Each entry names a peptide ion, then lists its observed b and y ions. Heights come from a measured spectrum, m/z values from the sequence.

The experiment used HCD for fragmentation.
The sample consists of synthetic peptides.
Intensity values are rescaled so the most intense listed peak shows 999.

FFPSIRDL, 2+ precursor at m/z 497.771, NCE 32
(132.102, 10) [y1+]
(295.144, 50) [b2+]
(350.703, 519) [y6++]
(403.230, 20) [y3+]
(424.237, 10) [y7++]
(516.314, 60) [y4+]
(603.346, 320) [y5+]
(700.399, 999) [y6+]
(847.467, 20) [y7+]

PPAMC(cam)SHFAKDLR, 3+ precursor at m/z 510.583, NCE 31
(175.119, 80) [y1+]
(195.113, 30) [b2+]
(266.150, 10) [b3+]
(288.203, 999) [y2+]
(375.219, 50) [y6++]
(391.160, 140) [b7++]
(397.190, 20) [b4+]
(403.230, 50) [y3+]
(443.748, 20) [y7++]
(464.694, 50) [b8++]
(487.264, 20) [y8++]
(500.212, 40) [b9++]
(531.325, 70) [y4+]
(567.280, 70) [y9++]
(602.362, 200) [y5+]
(621.773, 230) [b11++]
(632.800, 170) [y10++]
(644.253, 30) [b6+]
(668.318, 260) [y11++]
(716.845, 649) [y12++]
(749.430, 150) [y6+]
(781.312, 70) [b7+]
(886.489, 30) [y7+]
(928.380, 10) [b8+]
(973.521, 30) [y8+]
(1133.552, 30) [y9+]

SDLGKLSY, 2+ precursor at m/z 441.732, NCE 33
(182.081, 714) [y1+]
(203.066, 785) [b2+]
(269.113, 309) [y2+]
(316.150, 48) [b3+]
(340.703, 59) [y6++]
(351.195, 36) [b7++]
(373.172, 36) [b4+]
(382.197, 131) [y3+]
(501.267, 24) [b5+]
(510.292, 202) [y4+]
(567.314, 999) [y5+]
(614.351, 119) [b6+]
(680.398, 357) [y6+]
(701.383, 71) [b7+]
(795.425, 48) [y7+]

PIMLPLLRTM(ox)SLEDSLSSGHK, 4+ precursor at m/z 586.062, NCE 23
(211.144, 599) [b2+]
(515.257, 599) [y5+]
(629.660, 999) [y17+++]
(667.354, 200) [y18+++]
(711.034, 799) [y19+++]
(813.933, 200) [b14++]
(943.986, 400) [y17++]

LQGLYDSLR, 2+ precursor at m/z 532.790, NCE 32
(175.119, 60) [y1+]
(242.150, 280) [b2+]
(288.203, 20) [y2+]
(299.171, 160) [b3+]
(327.166, 20) [y5++]
(375.235, 180) [y3+]
(476.248, 20) [y8++]
(490.262, 130) [y4+]
(653.325, 260) [y5+]
(766.409, 70) [y6+]
(823.431, 999) [y7+]
(951.489, 50) [y8+]